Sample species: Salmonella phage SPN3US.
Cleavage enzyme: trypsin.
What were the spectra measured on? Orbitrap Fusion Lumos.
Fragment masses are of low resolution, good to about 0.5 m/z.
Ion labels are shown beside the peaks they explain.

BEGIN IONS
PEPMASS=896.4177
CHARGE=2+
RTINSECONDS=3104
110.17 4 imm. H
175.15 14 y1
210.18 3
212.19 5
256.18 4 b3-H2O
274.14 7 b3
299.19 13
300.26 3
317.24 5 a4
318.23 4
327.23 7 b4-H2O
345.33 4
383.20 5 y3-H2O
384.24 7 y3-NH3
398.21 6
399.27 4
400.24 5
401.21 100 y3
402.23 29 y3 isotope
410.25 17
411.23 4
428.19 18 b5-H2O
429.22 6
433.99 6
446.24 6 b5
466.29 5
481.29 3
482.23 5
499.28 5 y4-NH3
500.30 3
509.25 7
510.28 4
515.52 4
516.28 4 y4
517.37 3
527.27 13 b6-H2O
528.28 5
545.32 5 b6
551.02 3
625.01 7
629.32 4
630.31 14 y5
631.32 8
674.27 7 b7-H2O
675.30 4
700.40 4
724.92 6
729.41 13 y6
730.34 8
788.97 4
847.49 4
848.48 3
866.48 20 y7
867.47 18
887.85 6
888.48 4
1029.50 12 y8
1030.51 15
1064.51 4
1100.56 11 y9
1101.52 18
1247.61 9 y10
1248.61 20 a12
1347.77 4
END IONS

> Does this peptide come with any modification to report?
No modification to report.

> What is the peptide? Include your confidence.
ESGATVFAYHVNDPER, 99%

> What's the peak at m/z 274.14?
m/z 274.14 is assigned as b3, that is, the first 3 residues (ESG), charge 1+.

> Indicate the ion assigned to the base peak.
For m/z 401.21, the assignment is y3: the last 3 residues (PER), charge 1+.

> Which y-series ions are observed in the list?
y1, y3, y4, y5, y6, y7, y8, y9 and y10.

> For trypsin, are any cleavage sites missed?
No missed sites.